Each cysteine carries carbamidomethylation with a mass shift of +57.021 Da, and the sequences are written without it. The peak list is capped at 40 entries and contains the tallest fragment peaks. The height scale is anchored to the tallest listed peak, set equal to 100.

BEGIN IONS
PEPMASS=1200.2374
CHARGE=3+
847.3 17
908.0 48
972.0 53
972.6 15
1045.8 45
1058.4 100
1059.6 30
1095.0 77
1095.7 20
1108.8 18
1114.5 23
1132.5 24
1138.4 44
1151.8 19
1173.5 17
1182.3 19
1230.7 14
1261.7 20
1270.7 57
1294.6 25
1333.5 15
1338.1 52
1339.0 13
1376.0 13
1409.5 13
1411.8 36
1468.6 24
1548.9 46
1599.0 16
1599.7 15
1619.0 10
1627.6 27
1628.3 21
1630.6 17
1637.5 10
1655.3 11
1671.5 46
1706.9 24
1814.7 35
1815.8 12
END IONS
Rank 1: GQASGTCNFSGAASIVFKPSPSICDPNPSWCVAK isolated at M+1
Est. probability: 0.85
Other possibilities: n/a
Mods: only the fixed ones
Theoretical neutral mass: 3596.6487 Da
Precursor neutral mass: 3597.690 Da (M+1 peak)
Matched peaks:
1058.4	y9
1095.0	y19^2+
1270.7	b25^2+
972.0	y17^2+
1338.1	y25^2+
908.0	y16^2+
1548.9	y28^2+
1671.5	y31^2+
1045.8	y18^2+
1138.4	b12
1411.8	y26^2+
1814.7	y16
1059.6	y9 13C
1627.6	y30^2+
1294.6	y24^2+
1706.9	y32^2+
1468.6	y27^2+ or b29^2+
1114.5	y31^3+
1261.7	b25-18^2+
1151.8	y20^2+
847.3	y7
1630.6	y14
1173.5	y10
1599.7	y29^2+
1333.5	y11
1230.7	y22^2+
1409.5	b15
1376.0	b27^2+
1815.8	y16 13C

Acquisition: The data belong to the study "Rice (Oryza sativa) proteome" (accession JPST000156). The specimen is from Oryza sativa. The sample: material: undifferentiated cultured cells; extract: tryptic digest; fraction: IEF fraction 5. For digestion, trypsin was used. Instrument | LTQ Orbitrap. Low-resolution MS/MS; allow 0.5 m/z on fragment masses.